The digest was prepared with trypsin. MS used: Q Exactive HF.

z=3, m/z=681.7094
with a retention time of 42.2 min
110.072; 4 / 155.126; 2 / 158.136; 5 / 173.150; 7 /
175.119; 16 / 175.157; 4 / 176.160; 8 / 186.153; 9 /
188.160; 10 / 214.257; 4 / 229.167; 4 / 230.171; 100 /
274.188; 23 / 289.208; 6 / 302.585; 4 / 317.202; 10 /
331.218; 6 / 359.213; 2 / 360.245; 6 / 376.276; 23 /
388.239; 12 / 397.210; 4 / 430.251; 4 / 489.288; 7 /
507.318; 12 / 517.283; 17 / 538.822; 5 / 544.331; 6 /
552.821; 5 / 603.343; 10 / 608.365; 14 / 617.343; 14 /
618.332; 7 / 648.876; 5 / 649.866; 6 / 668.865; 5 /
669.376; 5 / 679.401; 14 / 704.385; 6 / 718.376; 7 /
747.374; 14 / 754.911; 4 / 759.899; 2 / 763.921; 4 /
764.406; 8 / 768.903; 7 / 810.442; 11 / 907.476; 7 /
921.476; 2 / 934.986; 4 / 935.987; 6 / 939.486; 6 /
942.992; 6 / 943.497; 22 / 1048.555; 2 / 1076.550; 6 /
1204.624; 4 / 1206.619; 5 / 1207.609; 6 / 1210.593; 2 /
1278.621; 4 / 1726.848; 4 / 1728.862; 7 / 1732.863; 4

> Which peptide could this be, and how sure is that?
(tmt)-SAETEK(tmt)EMATMK(tmt)
Confidence: high

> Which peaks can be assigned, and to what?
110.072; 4 [none] / 155.126; 2 [none] / 158.136; 5 [none] / 173.150; 7 [none] /
175.119; 16 [none] / 175.157; 4 [none] / 176.160; 8 [none] / 186.153; 9 [none] /
188.160; 10 [none] / 214.257; 4 [none] / 229.167; 4 [none] / 230.171; 100 [tag ion] /
274.188; 23 [none] / 289.208; 6 [a1] / 302.585; 4 [none] / 317.202; 10 [b1] /
331.218; 6 [none] / 359.213; 2 [none] / 360.245; 6 [a2] / 376.276; 23 [y1] /
388.239; 12 [b2] / 397.210; 4 [y5-NH3^2] / 430.251; 4 [none] / 489.288; 7 [a3] /
507.318; 12 [y2] / 517.283; 17 [b3] / 538.822; 5 [none] / 544.331; 6 [none] /
552.821; 5 [b6^2] / 603.343; 10 [none] / 608.365; 14 [y3] / 617.343; 14 [b7^2] /
618.332; 7 [b4] / 648.876; 5 [y7^2] / 649.866; 6 [none] / 668.865; 5 [none] /
669.376; 5 [none] / 679.401; 14 [y4] / 704.385; 6 [y8-H2O^2] / 718.376; 7 [b9^2] /
747.374; 14 [b5] / 754.911; 4 [y9-H2O^2] / 759.899; 2 [b10-H2O^2] / 763.921; 4 [y9^2] /
764.406; 8 [none] / 768.903; 7 [b10^2] / 810.442; 11 [y5] / 907.476; 7 [none] /
921.476; 2 [y6-H2O] / 934.986; 4 [none] / 935.987; 6 [none] / 939.486; 6 [y6] /
942.992; 6 [none] / 943.497; 22 [none] / 1048.555; 2 [none] / 1076.550; 6 [none] /
1204.624; 4 [none] / 1206.619; 5 [none] / 1207.609; 6 [none] / 1210.593; 2 [none] /
1278.621; 4 [none] / 1726.848; 4 [none] / 1728.862; 7 [none] / 1732.863; 4 [none]

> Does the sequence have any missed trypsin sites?
It contains 1, located after K6.

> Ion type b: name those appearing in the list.
b1, b2, b3, b4, b5, b6, b7, b9 and b10.

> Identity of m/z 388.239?
The peak at m/z 388.239 is the ion b2, which here means the first 2 residues (SA), charge 1+.

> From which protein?
Myosin-2 (Myh2, G3UW82), residues 849 to 860 (other genes whose proteins hold it: 3).